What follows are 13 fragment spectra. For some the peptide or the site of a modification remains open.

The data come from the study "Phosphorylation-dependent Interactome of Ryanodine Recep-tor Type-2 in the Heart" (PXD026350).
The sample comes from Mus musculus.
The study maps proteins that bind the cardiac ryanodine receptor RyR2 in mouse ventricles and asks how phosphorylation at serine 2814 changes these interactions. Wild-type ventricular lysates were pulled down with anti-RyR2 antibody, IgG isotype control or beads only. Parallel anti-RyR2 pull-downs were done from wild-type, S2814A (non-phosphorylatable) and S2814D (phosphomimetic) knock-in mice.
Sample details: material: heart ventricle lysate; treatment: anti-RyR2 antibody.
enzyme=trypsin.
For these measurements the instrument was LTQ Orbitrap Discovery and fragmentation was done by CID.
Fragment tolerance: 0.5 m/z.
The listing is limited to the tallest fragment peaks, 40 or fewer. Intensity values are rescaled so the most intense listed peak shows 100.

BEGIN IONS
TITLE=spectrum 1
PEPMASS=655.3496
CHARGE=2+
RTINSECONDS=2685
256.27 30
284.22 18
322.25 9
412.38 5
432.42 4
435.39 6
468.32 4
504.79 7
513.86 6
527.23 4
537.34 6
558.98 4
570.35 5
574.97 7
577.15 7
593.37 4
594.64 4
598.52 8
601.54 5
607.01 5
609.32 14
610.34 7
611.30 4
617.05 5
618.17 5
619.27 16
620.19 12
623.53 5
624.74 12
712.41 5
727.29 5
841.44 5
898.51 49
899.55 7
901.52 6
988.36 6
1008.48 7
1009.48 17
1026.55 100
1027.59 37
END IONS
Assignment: [Carbamidomethyl]-LIQGNEYLFR [75%]
What each peak is:
322.25: y2
435.39: y3
598.52: y4
841.44: y6
898.51: y7
1026.55: y8
513.86: y8++
570.35: y9++
284.22: b2
412.38: b3
712.41: b6
1008.48: y8-H2O
1009.48: y8-NH3
256.27: a2
899.55: y7 iso1
1027.59: y8 iso1

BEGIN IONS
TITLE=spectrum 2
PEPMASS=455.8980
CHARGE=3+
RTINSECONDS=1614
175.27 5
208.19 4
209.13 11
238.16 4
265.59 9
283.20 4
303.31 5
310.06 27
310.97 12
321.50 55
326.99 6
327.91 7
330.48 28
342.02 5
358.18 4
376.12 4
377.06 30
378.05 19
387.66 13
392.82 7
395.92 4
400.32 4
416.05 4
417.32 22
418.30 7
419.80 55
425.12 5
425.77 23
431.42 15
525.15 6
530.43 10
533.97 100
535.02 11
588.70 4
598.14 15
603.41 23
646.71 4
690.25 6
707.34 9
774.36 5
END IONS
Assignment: not identified

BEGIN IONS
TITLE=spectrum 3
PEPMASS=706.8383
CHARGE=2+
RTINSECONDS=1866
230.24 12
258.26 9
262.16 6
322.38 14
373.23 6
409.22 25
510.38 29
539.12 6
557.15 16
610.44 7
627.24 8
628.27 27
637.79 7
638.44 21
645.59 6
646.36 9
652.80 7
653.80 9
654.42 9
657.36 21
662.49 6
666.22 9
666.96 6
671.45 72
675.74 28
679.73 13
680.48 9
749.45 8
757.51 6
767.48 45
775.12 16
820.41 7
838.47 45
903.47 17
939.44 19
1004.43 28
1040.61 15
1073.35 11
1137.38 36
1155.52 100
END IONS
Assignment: [Carbamidomethyl]-TVDTTAEQTSFR [60%]
What each peak is:
322.38: y2
409.22: y3
510.38: y4
638.44: y5
767.48: y6
838.47: y7
939.44: y8
1040.61: y9
1155.52: y10
258.26: b2
373.23: b3
646.36: b6
903.47: b8
1004.43: b9
749.45: y6-H2O
820.41: y7-H2O
557.15: b5-H2O
757.51: b7-H2O
230.24: a2
628.27: b6-H2O or y11++

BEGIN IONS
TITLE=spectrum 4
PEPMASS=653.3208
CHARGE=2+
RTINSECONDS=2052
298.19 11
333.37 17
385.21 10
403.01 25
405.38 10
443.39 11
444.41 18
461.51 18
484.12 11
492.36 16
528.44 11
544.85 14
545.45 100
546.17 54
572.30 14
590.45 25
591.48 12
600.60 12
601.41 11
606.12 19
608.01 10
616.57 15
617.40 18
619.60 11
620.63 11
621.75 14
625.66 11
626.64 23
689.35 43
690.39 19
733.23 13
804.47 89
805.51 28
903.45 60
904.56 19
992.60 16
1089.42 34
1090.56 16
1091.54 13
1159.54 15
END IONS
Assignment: SEGQ[Deamidated]VDVEKWK [95%]
What each peak is:
333.37: y2
461.51: y3
590.45: y4
689.35: y5
804.47: y6
903.45: y7
1089.42: y9
545.45: y9++
617.40: b6
1159.54: b10
572.30: y4-H2O
385.21: b4-H2O
484.12: b5-H2O
403.01: b4 or y6++
443.39: y3-H2O or y7-H2O++
591.48: y4 iso1
690.39: y5 iso1
805.51: y6 iso1
904.56: y7 iso1
1090.56: y9 iso1

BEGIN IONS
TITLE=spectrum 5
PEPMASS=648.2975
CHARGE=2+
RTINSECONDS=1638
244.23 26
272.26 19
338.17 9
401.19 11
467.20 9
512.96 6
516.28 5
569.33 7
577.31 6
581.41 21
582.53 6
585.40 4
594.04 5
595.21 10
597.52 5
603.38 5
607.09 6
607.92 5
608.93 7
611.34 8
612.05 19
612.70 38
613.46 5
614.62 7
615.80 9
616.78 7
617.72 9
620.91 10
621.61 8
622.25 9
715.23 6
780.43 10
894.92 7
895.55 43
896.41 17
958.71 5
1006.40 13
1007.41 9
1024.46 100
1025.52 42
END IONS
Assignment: [Carbamidomethyl]-TLEDQANEYR [45%]
What each peak is:
338.17: y2
467.20: y3
581.41: y4
780.43: y6
895.55: y7
1024.46: y8
512.96: y8++
569.33: y9++
272.26: b2
401.19: b3
516.28: b4
715.23: b6
1006.40: y8-H2O
244.23: a2
582.53: y4 iso1
896.41: y7 iso1
1025.52: y8 iso1

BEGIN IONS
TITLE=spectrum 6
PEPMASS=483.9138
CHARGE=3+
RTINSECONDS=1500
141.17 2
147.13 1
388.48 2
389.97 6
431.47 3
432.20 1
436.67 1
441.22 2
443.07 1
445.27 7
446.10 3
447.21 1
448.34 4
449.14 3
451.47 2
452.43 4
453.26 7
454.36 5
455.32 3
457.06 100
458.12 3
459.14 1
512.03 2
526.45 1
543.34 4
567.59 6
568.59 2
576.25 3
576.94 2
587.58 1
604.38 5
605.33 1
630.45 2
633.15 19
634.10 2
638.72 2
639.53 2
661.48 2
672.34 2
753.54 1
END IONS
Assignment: [Carbamidomethyl]-KLEDEC[Carbamidomethyl]TELKK [60%]; else K[Carbamidomethyl]LEDEC[Carbamidomethyl]TELKK [10%]
The fragments leave the site open.
What each peak is (first sequence):
389.97: y6++
576.25: y9++
633.15: y10++
543.34: b4
672.34: b5
445.27: y7-H2O++

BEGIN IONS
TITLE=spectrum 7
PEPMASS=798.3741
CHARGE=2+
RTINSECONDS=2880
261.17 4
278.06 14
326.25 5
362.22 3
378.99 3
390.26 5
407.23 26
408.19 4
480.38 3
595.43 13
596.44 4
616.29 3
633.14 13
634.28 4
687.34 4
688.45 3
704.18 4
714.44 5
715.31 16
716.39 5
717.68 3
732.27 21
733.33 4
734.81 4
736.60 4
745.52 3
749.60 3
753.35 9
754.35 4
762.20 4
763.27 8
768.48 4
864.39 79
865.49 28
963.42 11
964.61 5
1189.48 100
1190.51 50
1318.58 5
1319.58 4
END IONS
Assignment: [Carbamidomethyl]-YGEPEVPESAFWK [70%]
What each peak is:
480.38: y3
864.39: y7
963.42: y8
1189.48: y10
595.43: y10++
1318.58: y11
278.06: b2
407.23: b3
633.14: b5
732.27: b6
378.99: a3
408.19: b3 iso1
634.28: b5 iso1
733.33: b6 iso1
865.49: y7 iso1
964.61: y8 iso1
1190.51: y10 iso1
1319.58: y11 iso1

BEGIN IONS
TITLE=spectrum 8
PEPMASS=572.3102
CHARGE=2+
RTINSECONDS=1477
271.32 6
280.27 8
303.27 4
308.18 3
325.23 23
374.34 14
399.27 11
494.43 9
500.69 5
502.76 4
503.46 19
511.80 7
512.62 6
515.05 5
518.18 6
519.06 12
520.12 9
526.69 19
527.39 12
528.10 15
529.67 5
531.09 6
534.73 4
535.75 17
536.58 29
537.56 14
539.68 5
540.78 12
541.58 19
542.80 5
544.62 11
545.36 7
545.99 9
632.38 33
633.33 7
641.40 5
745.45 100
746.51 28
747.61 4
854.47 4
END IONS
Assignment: [Carbamidomethyl]-LEVENQAKR [50%]
What each peak is:
303.27: y2
374.34: y3
745.45: y6
399.27: b3
528.10: b4
746.51: y6 iso1

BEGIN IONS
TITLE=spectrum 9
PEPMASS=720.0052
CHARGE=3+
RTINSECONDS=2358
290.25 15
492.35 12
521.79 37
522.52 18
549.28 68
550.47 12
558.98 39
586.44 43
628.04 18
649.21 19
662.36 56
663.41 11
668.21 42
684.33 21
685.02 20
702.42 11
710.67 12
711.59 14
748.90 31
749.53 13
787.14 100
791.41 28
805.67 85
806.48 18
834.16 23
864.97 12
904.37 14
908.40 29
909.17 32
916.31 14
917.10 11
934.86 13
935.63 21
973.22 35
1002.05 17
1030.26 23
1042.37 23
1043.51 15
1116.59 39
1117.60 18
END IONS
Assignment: VGWSRPGC[Propionamide]QPDLELGSDDR [70%]
What each peak is:
290.25: y2
492.35: y4
549.28: y5
662.36: y6
791.41: y7
904.37: y8
1116.59: y10
558.98: y10++
787.14: y14++
864.97: y15++
908.40: y16++
668.21: y17+++
1030.26: y18++
586.44: b5
521.79: b9++
628.04: b11++
684.33: b12++
748.90: b13++
805.67: b14++
834.16: b15++
934.86: b17++
550.47: y5 iso1
663.41: y6 iso1
1117.60: y10 iso1

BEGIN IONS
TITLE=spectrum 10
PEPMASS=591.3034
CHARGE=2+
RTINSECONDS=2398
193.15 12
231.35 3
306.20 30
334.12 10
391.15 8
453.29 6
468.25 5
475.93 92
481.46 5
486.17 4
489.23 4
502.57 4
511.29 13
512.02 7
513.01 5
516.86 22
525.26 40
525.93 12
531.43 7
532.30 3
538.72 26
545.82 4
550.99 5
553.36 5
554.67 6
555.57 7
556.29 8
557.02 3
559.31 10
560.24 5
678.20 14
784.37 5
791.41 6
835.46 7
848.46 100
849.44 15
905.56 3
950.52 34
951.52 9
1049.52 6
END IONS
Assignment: [Carbamidomethyl]-YLGLM[Oxidation]ENLR [85%]
What each peak is:
678.20: y5
791.41: y6
848.46: y7
481.46: y8++
334.12: b2
391.15: b3
486.17: b4-H2O
193.15: a1
306.20: a2
849.44: y7 iso1

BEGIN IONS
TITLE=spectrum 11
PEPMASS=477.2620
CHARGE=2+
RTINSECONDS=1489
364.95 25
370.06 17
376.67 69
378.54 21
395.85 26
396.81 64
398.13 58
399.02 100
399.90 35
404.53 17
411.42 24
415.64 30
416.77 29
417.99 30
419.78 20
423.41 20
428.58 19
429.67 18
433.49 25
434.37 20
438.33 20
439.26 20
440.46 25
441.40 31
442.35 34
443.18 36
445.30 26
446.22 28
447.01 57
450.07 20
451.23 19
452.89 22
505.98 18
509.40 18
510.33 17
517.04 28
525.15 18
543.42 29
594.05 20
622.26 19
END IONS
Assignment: SNIH[Carbamidomethyl]LQGK [35%]
What each peak is:
445.30: y4
376.67: y6++
622.26: b5

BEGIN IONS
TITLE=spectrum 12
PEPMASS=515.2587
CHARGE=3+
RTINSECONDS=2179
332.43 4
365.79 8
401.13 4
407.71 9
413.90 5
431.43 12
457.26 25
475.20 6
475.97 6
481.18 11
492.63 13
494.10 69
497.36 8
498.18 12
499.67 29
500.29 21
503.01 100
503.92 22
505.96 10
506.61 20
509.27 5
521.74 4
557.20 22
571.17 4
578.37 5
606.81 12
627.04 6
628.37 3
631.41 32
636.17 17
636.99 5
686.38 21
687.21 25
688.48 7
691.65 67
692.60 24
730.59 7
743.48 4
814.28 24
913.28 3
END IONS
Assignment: [Carbamidomethyl]-LQDAEEAVEAVNAK [40%]
What each peak is:
332.43: y3
431.43: y4
631.41: y6
730.59: y7
365.79: y7++
743.48: b6
814.28: b7
407.71: b7++
606.81: b11++
557.20: b10++ or y11-H2O++

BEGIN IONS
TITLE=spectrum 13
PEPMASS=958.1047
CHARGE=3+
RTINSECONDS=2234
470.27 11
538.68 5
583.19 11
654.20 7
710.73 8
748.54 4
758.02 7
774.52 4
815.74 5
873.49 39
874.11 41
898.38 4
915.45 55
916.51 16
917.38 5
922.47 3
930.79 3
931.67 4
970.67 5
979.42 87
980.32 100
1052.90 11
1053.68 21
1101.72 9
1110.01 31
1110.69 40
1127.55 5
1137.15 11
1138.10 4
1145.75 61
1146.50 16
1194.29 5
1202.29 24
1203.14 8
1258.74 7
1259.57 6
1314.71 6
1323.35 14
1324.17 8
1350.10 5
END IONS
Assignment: [Carbamidomethyl]-VAELLANM[Oxidation]PDPTQDEVRGDEEEGER [70%]
What each peak is:
538.68: y9++
710.73: y12++
774.52: y13++
873.49: y15++
930.79: y16++
979.42: y17++
1052.90: y18++
1110.01: y19++
1145.75: y20++
1202.29: y21++
1258.74: y22++
1323.35: y23++
470.27: b4
583.19: b5
915.45: b8
815.74: y14-H2O++
1101.72: y19-NH3++
898.38: b8-NH3
916.51: b8 iso1